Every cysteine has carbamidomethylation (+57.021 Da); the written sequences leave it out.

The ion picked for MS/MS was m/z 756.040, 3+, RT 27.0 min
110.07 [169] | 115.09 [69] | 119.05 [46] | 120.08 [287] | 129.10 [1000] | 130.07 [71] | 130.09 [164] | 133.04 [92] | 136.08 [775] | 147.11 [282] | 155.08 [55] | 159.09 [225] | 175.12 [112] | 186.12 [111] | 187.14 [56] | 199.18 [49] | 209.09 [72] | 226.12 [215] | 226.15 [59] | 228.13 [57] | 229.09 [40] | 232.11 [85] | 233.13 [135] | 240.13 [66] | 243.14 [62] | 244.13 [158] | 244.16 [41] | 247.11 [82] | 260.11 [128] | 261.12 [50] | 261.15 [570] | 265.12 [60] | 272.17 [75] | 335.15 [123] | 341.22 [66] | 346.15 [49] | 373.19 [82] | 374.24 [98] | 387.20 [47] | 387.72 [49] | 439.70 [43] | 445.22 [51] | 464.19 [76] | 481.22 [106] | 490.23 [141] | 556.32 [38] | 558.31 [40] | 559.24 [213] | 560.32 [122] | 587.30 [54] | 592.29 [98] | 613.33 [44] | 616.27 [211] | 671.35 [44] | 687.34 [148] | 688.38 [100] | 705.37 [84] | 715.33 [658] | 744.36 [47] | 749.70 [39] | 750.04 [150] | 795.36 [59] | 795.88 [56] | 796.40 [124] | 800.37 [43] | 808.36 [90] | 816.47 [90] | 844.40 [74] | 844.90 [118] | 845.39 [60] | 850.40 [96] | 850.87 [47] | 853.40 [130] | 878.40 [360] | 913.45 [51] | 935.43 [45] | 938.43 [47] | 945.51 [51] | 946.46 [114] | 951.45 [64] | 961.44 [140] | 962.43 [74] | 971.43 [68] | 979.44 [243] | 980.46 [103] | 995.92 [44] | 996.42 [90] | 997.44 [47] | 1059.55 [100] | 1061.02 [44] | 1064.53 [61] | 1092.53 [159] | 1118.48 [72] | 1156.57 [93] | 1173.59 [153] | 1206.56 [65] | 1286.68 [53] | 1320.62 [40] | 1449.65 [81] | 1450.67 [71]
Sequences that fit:
1. RTEGDGVYTLNNEKQWINK as its M+1 isotope	90%
PTMs: none
Molecular formula: C98H153N29O33
Monoisotopic mass: 2264.1186 Da
Matched intensity: 65%
Bond coverage: 15 of 18
Peaks accounted for: 129.10 is y1-H2O, 130.09 is y1-NH3, 136.08 is immonium Y, 147.11 is y1, 159.09 is immonium W, 228.13 is int(LN), 229.09 is int(NN), 243.14 is y2-H2O, 244.13 is y2-NH3, 247.11 is int(YT-H2O), 261.15 is y2, 265.12 is int(YT), 374.24 is y3, 387.20 is b3, 439.70 is b8^2, 481.22 is b9-H2O^2, 490.23 is b9^2, 556.32 is int(KQWI), 559.24 is b5, 560.32 is y4, 587.30 is y9^2, 616.27 is b6, 671.35 is y5-NH3, 687.34 is a7, 688.38 is y5, 715.33 is b7, 749.70 is prec-H2O^3, 750.04 is prec-NH3^3, 816.47 is y6, 844.40 is b15-H2O^2, 844.90 is b15-NH3^2, 850.40 is a8, 853.40 is b15^2, 878.40 is b8, 945.51 is y7, 951.45 is a9, 961.44 is b9-H2O, 979.44 is b9, 1059.55 is y8, 1064.53 is a10, 1092.53 is b10, 1156.57 is y9-NH3, 1173.59 is y9, 1206.56 is b11, 1286.68 is y10, 1320.62 is b12, 1449.65 is b13

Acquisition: The sample derives from Homo sapiens. Conditions of this sample: material: urine; clinical group: healthy; extract: protein fraction (ultrafiltration retentate, digested); fraction: fraction 7-9; method: LC-MS/MS, Q Exactive. MS2 fragmentation method: HCD.